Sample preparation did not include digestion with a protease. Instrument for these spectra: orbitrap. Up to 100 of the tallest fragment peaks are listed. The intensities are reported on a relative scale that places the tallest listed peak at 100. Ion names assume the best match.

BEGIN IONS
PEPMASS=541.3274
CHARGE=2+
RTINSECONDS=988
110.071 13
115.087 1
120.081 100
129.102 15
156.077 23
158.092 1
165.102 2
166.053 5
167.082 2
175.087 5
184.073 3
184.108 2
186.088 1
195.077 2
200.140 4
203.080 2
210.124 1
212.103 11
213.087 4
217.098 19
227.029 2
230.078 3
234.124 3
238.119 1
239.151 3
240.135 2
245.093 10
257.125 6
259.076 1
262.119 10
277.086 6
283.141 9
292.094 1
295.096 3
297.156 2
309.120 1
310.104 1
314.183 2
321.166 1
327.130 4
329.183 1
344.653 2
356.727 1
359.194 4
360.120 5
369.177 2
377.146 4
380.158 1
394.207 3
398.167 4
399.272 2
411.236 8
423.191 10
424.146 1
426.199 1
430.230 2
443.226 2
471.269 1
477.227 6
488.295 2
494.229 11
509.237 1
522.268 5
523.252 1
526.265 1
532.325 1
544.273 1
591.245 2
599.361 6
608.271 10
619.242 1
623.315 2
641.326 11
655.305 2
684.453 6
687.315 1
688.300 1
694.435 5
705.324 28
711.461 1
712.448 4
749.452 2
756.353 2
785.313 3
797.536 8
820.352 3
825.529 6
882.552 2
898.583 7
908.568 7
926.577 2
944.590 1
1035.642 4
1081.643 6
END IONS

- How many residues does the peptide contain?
  Residue count: 9.

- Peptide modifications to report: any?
  No modifications to list.

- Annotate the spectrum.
  156.077 is y1, 257.125 is y2, 471.269 is b4, 599.361 is b5, 712.448 is b6, 356.727 is b6 2+, 825.529 is b7, 926.577 is b8, 239.151 is b2-NH3, 694.435 is b6-H2O, 908.568 is b8-H2O, 684.453 is a6, 797.536 is a7, 898.583 is a8, 532.325 is precursor-H2O 2+, 1081.643 is precursor, 110.071 is imm. H

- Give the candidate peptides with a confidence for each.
  VRSQKILTH (confidence 99%)
Likely co-fragmented peptide: FNDPNAKEM[Oxidation] (2+), giving 166.053 is y1, 262.119 is b2, 295.096 is y2, 377.146 is b3, 423.191 is y3, 494.229 is y4, 608.271 is y5, 705.324 is y6, 820.352 is y7